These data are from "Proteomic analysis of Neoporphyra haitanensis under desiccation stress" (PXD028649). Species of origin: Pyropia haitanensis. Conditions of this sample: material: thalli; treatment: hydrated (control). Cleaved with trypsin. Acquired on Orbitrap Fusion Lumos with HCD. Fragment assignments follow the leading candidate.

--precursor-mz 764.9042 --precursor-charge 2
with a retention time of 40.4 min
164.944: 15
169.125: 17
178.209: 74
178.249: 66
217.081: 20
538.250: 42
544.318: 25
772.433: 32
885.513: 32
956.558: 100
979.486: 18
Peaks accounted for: {"y4": 544.318, "y6": 772.433, "y7": 885.513, "y8": 956.558, "b2": 217.081}
Suggested sequence: SEEQVALLDLQQR, probability 90%
PTMs: none | Molecular formula: C64H109N19O24 | Cleavages seen: 5 of 12 | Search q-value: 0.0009 | Observed mass: 1527.794 Da | Residues whose order the peaks leave open: S1-E2, E3-V5, L8-D9, L10-R13